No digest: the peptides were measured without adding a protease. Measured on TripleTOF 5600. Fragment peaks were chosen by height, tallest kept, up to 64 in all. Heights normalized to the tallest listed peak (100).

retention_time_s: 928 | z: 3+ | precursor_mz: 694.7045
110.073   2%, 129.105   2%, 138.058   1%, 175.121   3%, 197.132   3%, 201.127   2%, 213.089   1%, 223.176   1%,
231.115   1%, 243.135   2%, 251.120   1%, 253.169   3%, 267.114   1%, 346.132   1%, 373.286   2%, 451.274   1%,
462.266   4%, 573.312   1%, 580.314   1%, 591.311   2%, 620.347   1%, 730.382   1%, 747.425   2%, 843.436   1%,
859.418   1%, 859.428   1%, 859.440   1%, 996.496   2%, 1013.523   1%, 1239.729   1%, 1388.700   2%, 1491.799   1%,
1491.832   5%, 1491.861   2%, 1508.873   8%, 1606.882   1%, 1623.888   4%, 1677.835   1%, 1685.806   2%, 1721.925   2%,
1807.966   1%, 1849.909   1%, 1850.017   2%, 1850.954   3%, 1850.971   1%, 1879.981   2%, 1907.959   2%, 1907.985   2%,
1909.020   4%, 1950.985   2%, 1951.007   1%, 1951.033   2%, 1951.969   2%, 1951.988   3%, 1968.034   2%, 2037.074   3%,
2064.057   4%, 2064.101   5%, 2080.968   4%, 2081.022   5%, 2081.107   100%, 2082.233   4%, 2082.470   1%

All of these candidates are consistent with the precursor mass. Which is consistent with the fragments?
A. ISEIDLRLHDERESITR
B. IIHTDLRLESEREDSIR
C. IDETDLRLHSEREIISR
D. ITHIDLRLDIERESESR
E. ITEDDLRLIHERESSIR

The answer is E. Match counts for b and y ions: 4 for A, 3 for B, 7 for C, 3 for D and 12 for E.

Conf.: high
Fragment annotation: 175.12 -> y1, 462.27 -> y4, 591.31 -> y5, 747.43 -> y6, 1013.52 -> y8, 1239.73 -> y10, 620.35 -> y10(2+), 1508.87 -> y12, 1623.89 -> y13, 580.31 -> y14(3+), 843.44 -> b7, 1491.80 -> b12, 1907.99 -> b16, 573.31 -> y5-18, 730.38 -> y6-17, 859.43 -> y7-17, 996.50 -> y8-17, 1491.83 -> y12-17, 1606.88 -> y13-17, 1721.93 -> y14-17, 1849.91 -> y15-18, 1850.95 -> y15-17, 1951.01 -> y16-18, 1951.99 -> y16-17, 197.13 -> b2-18, 1879.98 -> a16, 346.13 -> int(TED), 110.07 -> imm H